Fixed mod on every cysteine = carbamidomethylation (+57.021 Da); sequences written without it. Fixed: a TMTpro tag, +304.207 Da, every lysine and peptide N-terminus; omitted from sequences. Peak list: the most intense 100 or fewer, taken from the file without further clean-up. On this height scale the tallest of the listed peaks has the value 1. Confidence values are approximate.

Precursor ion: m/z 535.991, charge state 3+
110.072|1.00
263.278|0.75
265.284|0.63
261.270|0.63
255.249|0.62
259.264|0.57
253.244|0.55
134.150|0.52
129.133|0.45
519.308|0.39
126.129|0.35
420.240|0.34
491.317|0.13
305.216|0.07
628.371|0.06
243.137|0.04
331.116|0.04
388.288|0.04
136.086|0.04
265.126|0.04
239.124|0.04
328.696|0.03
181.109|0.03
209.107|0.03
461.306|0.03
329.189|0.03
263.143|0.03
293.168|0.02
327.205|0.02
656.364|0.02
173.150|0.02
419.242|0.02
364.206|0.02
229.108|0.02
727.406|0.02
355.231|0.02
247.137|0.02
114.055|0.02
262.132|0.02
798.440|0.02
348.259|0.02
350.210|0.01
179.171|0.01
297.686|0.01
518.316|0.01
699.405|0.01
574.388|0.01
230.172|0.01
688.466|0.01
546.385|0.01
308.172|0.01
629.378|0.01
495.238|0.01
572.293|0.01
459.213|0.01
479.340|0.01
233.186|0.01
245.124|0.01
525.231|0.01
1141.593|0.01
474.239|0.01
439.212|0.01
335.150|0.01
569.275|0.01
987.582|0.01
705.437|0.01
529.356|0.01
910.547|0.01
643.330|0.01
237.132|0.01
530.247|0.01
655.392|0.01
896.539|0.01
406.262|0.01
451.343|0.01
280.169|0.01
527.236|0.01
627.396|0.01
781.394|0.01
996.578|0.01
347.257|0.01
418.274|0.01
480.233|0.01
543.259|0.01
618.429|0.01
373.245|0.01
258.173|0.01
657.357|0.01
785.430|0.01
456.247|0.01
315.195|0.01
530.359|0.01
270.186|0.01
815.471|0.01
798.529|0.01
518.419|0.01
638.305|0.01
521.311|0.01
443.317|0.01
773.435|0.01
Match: DVHAALKPF (0.98)
Modified residues: only the fixed ones | Share of listed intensity explained: 42% | Bond coverage: 5 of 8 | Neutral mass: 1604.951 Da
Peak assignments: 420.240: b1; 519.308: b2; 656.364: b3; 727.406: b4; 364.206: b4++; 798.440: b5; 491.317: a2; 628.371: a3; 699.405: a4; 308.172: internal VHA; 688.466: internal AALK; 110.072: imm(H); 305.216: intact tag; 126.129: reporter; 129.133: reporter; 134.150: reporter; 629.378: a3 isotope

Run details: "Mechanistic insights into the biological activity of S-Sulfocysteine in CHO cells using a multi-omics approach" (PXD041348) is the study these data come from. The sample comes from Cricetulus griseus. Recorded for this sample: run type: fraction series; strain: CHO-K1 GS; material: cells; extract: tryptic peptides, high pH reversed-phase fraction; fraction: fraction 3. The sample was digested using trypsin. The instrument was timsTOF Pro.